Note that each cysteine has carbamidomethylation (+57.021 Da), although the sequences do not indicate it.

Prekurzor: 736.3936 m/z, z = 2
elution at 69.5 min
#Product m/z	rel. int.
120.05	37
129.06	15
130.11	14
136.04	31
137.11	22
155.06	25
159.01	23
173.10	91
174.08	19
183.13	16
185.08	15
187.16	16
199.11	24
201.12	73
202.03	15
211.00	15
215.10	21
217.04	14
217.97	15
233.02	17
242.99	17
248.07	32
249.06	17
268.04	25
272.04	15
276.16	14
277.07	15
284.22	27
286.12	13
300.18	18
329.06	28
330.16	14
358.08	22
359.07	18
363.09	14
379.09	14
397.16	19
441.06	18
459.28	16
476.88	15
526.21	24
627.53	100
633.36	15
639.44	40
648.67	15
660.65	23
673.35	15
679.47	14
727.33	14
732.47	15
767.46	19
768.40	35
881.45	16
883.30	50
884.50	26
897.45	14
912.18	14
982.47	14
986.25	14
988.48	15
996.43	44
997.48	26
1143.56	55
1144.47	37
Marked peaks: 155.06 = y1 +K[Label:13C(6)15N(2)], 268.04 = y2 +L, 397.16 = y3 +E, 526.21 = y4 +E, 639.44 = y5 +L, 768.40 = y6 +E, 883.30 = y7 +D, 996.43 = y8 +L, 1143.56 = y9 +F, 201.12 = b2 +SL, 329.06 = b3 +Q, 183.13 = b2-H2O, 173.10 = a2, 727.33 = precursor-H2O^2, 120.05 = imm F, 997.48 = y8+i, 1144.47 = y9+i
Likeliest peptide: SLQFLDELEELK[Label:13C(6)15N(2)] (very strong, 99%)
Formula: C60[13C]6H106N12[15N]2O23; Calculated monoisotopic mass: 1470.7697 Da; Share of listed intensity explained: 41%; Backbone bonds with an ion: 10 of 11; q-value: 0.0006; Protein: Leucine carboxyl methyltransferase 1 (PPM1, Q04081); Position in protein: 304-315; Protein's organism: Saccharomyces cerevisiae; Neutral mass: 1470.773 Da

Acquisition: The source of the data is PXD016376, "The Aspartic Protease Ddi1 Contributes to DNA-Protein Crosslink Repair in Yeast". Derived from Saccharomyces cerevisiae. Sample details: material: chromatin fraction. Digestion protease: trypsin. Precursors were fragmented using HCD; instrument: Orbitrap Fusion. Fragment tolerance: 0.5 m/z.